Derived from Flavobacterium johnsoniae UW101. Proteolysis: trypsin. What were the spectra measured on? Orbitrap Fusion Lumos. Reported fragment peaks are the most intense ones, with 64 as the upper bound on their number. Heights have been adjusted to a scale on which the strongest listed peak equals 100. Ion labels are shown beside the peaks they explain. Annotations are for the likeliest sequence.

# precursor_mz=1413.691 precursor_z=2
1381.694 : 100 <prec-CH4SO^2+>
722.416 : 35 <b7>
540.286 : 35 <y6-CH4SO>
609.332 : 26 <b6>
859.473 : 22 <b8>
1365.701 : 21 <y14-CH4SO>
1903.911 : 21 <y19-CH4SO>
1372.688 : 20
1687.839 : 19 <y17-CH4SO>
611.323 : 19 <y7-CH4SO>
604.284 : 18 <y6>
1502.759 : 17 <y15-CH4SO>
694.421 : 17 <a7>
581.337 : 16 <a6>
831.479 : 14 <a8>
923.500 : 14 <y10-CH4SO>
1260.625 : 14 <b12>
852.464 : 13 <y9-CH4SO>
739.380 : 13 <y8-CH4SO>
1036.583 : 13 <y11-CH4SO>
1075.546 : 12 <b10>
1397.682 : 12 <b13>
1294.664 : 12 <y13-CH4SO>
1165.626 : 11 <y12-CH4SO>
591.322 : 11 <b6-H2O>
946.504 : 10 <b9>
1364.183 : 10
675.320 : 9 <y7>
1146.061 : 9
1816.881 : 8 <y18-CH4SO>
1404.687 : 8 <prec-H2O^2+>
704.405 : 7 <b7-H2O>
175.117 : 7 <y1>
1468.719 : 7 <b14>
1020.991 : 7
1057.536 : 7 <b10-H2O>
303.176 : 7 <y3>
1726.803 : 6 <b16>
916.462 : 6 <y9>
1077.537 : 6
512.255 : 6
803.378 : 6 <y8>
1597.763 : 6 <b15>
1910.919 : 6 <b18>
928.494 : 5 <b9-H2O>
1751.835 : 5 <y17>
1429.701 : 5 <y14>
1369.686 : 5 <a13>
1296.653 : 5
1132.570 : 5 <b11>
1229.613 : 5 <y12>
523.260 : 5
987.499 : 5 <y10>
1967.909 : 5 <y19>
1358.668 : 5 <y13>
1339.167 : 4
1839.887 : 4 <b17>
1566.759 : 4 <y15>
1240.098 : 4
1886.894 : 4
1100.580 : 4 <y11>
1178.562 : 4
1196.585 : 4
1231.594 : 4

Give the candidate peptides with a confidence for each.
GILSTHLHSEGQHAEELALQAPGM(ox)GAR (prob. 99%)

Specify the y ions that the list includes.
y1, y3, y6, y7, y8, y9, y10, y11, y12, y13, y14, y15, y17 and y19.

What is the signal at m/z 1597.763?
Ion b15 is the peak at m/z 1597.763: the first 15 residues (GILSTHLHSEGQHAE), charge 1+.

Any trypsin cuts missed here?
No site was missed.